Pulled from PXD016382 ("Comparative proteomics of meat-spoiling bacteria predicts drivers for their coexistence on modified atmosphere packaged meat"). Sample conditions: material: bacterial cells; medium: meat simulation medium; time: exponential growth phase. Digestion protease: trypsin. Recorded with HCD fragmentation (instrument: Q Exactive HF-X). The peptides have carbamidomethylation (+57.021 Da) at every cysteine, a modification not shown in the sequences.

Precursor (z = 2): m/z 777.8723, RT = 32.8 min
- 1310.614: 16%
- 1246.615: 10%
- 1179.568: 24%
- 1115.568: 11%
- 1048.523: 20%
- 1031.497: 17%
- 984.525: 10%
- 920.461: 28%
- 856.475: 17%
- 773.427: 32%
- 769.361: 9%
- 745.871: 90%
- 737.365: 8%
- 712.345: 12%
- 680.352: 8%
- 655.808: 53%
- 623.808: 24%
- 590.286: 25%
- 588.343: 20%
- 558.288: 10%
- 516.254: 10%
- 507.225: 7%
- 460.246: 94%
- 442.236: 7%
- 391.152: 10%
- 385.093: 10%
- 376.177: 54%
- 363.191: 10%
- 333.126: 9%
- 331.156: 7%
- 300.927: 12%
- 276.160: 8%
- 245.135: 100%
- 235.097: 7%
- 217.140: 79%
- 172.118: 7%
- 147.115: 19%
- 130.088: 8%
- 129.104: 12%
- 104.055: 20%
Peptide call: MLMMQM(+15.99)GQKPSEK
Probability: 99%
Mods: oxidation on M6
Molecular formula: C63H111N17O20S4
Matched intensity: 93%
Bonds covered: 11 of 12
Neutral mass: 1553.730 Da
Fragment matches: 245.135 b2; 460.246 y4; 745.871 p-CH4SO^2+; 217.140 a2; 376.177 b3; 655.808 y11^2+; 773.427 y7; 920.461 y8; 590.286 y10^2+; 623.808 y11-CH4SO^2+; 1179.568 y10; 104.055 imm M; 588.343 y5; 1048.523 y9; 147.115 y1; 1031.497 y9-NH3; 1310.614 y11; 129.104 y1-H2O; 712.345 y12^2+; 1115.568 y10-CH4SO; 984.525 y9-CH4SO; 516.254 y9-NH3^2+; 558.288 y10-CH4SO^2+; 1246.615 y11-CH4SO; 363.191 y3; 391.152 internal-MMQ; 333.126 internal-QM(+15.99)G; 769.361 p-NH3^2+; 130.088 y1-NH3; 680.352 y12-CH4SO^2+; 276.160 y2; 442.236 y4-H2O; 507.225 b4